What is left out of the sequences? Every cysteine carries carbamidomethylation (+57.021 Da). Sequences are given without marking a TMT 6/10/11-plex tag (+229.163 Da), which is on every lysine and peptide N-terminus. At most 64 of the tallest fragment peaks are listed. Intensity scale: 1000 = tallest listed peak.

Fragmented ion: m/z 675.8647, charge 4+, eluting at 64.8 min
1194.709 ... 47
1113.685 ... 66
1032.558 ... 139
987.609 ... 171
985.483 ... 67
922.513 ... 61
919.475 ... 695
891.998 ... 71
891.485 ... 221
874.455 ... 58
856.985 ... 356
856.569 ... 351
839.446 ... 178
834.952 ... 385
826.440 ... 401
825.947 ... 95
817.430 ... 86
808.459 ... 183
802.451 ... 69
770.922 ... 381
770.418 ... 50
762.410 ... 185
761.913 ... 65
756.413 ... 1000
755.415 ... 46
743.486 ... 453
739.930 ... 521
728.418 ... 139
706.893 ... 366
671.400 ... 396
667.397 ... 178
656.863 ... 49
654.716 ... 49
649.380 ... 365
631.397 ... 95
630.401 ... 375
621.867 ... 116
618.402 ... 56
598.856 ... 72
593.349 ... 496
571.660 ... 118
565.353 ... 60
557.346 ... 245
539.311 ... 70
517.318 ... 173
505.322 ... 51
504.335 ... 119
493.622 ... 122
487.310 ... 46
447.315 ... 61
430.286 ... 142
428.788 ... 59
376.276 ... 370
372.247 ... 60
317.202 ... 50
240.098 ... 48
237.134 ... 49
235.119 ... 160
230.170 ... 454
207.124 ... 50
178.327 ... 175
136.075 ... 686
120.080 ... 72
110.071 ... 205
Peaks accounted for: 376.276 = y1 | 504.335 = y2 | 667.397 = y3 | 839.446 = y5 | 598.856 = y6++ | 649.380 = y7++ | 706.893 = y8++ | 770.922 = y9++ | 834.952 = y10++ | 891.485 = y11++ | 317.202 = b1 | 430.286 = b2 | 593.349 = b3 | 756.413 = b4 | 919.475 = b5 | 1032.558 = b6 | 487.310 = y2-NH3 | 761.913 = y9-H2O++ | 762.410 = y9-NH3++ | 825.947 = y10-H2O++ | 826.440 = y10-NH3++ | 565.353 = a3 | 728.418 = a4 | 136.075 = Y immonium | 230.170 = intact tag
Best match: SLYYYIQQDTKGDYQK (99%)
Monoisotopic mass: 2699.4415 Da
Precursor error: -4.4 ppm
Intensity explained: 57%
Backbone bonds with an ion: 14 of 15
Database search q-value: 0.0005

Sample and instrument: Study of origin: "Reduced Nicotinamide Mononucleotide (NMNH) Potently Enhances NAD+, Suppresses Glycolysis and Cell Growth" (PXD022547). Derived from Homo sapiens. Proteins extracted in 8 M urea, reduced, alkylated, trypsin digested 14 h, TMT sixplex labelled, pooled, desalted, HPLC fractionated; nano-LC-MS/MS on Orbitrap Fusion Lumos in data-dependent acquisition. Sample conditions: material: cultured cells. Digestion of the proteins employed trypsin. MS instrument: Orbitrap Fusion Lumos | fragmentation: HCD.